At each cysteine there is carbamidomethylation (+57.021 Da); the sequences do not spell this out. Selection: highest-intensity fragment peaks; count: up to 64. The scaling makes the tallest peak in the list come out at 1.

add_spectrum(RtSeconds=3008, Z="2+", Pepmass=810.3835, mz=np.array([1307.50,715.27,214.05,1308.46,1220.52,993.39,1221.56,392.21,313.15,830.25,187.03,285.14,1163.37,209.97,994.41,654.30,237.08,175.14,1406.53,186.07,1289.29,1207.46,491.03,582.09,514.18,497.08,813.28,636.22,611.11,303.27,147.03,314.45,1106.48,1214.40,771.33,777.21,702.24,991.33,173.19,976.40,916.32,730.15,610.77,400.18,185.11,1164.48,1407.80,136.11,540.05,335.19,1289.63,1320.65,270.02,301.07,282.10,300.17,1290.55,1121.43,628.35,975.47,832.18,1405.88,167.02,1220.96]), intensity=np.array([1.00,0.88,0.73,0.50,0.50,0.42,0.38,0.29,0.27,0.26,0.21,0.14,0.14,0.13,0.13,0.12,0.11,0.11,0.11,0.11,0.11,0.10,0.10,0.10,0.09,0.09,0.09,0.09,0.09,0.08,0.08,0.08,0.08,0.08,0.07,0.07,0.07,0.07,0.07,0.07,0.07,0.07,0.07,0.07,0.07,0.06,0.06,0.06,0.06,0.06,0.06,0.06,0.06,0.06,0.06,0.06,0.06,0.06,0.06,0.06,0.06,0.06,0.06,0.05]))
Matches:
1. [Carbamyl]-GLVSGGLYDSHVGCR - 0.90
Mods: carbamylation on the N-terminus
Chemical formula: C67H106N22O23S
Calculated monoisotopic mass: 1618.7522 Da
Matched intensity: 70%
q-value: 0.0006
Measured neutral mass: 1618.752 Da
Order taken from the database: G1-L2
Peak labels:
m/z 136.11: Y immonium
m/z 175.14: y(1)
m/z 186.07: a(2)
m/z 214.05: b(2)
m/z 285.14: a(3)
m/z 313.15: b(3)
m/z 335.19: y(2)
m/z 392.21: y(3)
m/z 400.18: b(4)
m/z 491.03: y(4)
m/z 497.08: y(8)²⁺ or b(6)-NH3
m/z 514.18: b(6)
m/z 582.09: y(10)²⁺
m/z 610.77: y(11)²⁺
m/z 628.35: y(5)
m/z 654.30: y(12)²⁺
m/z 715.27: y(6)
m/z 813.28: y(7)-NH3
m/z 830.25: y(7)
m/z 976.40: y(8)-NH3
m/z 993.39: y(8)
m/z 994.41: y(8) iso1
m/z 1106.48: y(9)
m/z 1163.37: y(10)
m/z 1164.48: y(10) iso1
m/z 1220.52: y(11)
m/z 1289.63: y(12)-H2O
m/z 1307.50: y(12)
m/z 1308.46: y(12) iso1
m/z 1406.53: y(13)

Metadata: The proteins had been digested by trypsin. Dissociation method: HCD. Fragment masses are of low resolution, good to about 0.5 m/z.